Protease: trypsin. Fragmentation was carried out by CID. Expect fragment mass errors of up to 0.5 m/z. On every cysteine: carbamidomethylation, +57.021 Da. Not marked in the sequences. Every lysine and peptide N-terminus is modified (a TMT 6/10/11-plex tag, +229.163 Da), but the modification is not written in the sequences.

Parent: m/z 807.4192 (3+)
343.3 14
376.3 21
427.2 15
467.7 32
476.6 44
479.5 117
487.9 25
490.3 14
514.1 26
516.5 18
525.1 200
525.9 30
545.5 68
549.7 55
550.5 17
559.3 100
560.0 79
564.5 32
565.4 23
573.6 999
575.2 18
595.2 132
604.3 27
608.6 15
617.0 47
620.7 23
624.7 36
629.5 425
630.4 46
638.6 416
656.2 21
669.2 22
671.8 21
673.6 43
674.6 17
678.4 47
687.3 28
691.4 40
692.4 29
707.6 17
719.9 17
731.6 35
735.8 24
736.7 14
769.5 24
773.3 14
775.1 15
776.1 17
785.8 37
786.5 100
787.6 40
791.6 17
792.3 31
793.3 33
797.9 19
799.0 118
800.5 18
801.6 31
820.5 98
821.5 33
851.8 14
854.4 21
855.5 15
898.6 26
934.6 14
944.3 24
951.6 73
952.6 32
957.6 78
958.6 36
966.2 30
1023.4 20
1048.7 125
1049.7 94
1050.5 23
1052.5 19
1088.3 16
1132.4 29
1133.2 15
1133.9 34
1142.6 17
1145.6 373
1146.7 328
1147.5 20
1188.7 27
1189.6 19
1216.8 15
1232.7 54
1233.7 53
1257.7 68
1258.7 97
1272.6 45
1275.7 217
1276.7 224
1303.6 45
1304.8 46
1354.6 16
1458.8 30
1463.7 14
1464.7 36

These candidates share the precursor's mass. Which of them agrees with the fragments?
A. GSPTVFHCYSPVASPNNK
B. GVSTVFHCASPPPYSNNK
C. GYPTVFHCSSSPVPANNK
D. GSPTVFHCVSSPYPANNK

B
Number of matched b and y ions: 11 for A, 30 for B, 8 for C and 9 for D.

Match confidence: almost certain
Identified fragments:
| m/z | ion |
|---|---|
| 573.6 | y8(2+) |
| 629.5 | b10-H2O(2+) |
| 638.6 | b10(2+) |
| 1145.6 | y8 |
| 1146.7 | y8 iso1 |
| 1275.7 | b10 |
| 525.1 | y7(2+) |
| 595.2 | b9(2+) |
| 1048.7 | y7 |
| 479.5 | b7(2+) |
| 559.3 | b8(2+) |
| 820.5 | b6 |
| 1049.7 | y7 iso1 |
| 957.6 | b7 |
| 951.6 | y6 |
| 1257.7 | b10-H2O |
| 1232.7 | y9 |
| 617.0 | y9(2+) |
| 1303.6 | y10 |
| 691.4 | y4 |
| 958.6 | b7 iso1 |
| 821.5 | b6 iso1 |
| 952.6 | y6 iso1 |
| 1188.7 | b9 |
| 376.3 | y1 |
| 854.4 | y5 |
| 1189.6 | b9 iso1 |
| 1463.7 | y11 |